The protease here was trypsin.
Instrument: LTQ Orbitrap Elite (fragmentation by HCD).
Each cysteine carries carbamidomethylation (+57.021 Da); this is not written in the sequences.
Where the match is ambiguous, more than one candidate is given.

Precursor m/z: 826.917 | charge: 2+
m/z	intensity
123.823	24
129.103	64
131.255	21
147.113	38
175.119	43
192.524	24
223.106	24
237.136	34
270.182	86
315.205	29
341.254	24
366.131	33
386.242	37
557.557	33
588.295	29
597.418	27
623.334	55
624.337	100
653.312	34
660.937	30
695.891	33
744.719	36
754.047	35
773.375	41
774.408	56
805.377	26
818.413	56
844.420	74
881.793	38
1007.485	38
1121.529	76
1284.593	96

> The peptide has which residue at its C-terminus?
Lysine (K).

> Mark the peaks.
147.113 y1 +K; 315.205 y3 +PA; 386.242 y4 +A; 773.375 y8; 844.420 y9 +A; 1007.485 y10 +Y; 1121.529 y11 +N; 1284.593 y12 +Y; 270.182 b3 +VGI; 129.103 a2; 818.413 precursor-17(2+)

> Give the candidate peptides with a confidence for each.
VGIVYNYANASDAPAK
Posterior probability: 99%